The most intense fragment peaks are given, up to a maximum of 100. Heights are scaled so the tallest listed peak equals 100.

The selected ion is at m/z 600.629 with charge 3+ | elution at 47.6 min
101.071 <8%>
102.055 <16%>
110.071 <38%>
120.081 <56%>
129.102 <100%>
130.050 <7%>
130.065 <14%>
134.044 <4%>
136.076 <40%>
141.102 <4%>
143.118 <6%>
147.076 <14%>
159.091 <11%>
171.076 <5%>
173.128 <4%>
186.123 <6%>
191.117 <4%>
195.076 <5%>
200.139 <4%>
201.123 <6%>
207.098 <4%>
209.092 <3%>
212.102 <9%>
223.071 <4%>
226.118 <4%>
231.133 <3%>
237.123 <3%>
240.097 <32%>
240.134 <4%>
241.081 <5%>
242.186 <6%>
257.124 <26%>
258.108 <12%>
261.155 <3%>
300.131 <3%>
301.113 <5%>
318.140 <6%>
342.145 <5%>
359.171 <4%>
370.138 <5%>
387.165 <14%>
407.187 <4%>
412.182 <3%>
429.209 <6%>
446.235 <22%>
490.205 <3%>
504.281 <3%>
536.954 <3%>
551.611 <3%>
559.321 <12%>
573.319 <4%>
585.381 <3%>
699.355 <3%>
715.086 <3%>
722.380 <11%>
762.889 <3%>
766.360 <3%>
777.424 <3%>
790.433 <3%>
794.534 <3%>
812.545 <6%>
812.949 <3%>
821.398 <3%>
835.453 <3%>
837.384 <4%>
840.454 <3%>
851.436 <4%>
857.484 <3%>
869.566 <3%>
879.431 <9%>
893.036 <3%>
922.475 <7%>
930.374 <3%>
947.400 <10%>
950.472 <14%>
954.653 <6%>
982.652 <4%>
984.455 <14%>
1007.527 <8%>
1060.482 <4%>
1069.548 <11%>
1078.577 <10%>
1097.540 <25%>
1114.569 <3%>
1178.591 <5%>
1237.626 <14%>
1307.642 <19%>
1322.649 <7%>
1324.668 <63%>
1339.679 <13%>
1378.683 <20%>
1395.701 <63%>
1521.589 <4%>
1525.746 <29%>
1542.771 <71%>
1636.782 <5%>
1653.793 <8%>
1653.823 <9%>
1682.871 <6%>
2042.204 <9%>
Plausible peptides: {"EQFASMRDLYIKNGQ": "99%"}
Modifications: none
Molecular formula: C78H122N22O25S
Monoisotopic mass: 1798.8672 Da
Share of listed intensity explained: 53%
Bond coverage: 9 of 14
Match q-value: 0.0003
Order taken from the database: E1-Q2, M6-L9, N13-G14
Peak labels:
* 147.076 = y1
* 318.140 = y3
* 446.235 = y4
* 559.321 = y5
* 722.380 = y6
* 1237.626 = y10
* 1324.668 = y11
* 1395.701 = y12
* 1542.771 = y13
* 258.108 = b2
* 1653.793 = b14
* 130.050 = y1-NH3
* 300.131 = y3-H2O
* 301.113 = y3-NH3
* 429.209 = y4-NH3
* 1307.642 = y11-NH3
* 1378.683 = y12-NH3
* 1525.746 = y13-NH3
* 762.889 = y13-H2O 2+
* 240.097 = b2-H2O
* 241.081 = b2-NH3
* 387.165 = b3-H2O
* 947.400 = b8-H2O
* 1060.482 = b9-H2O
* 1636.782 = b14-NH3
* 102.055 = a1
* 242.186 = int(IK)
* 490.205 = int(SMRD)
* 101.071 = imm(Q)
* 120.081 = imm(F)
* 136.076 = imm(Y)

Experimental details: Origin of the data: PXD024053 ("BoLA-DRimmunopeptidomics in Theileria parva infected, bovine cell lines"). The biological source of the sample is Bos taurus. No digest: the peptides were measured without adding a protease.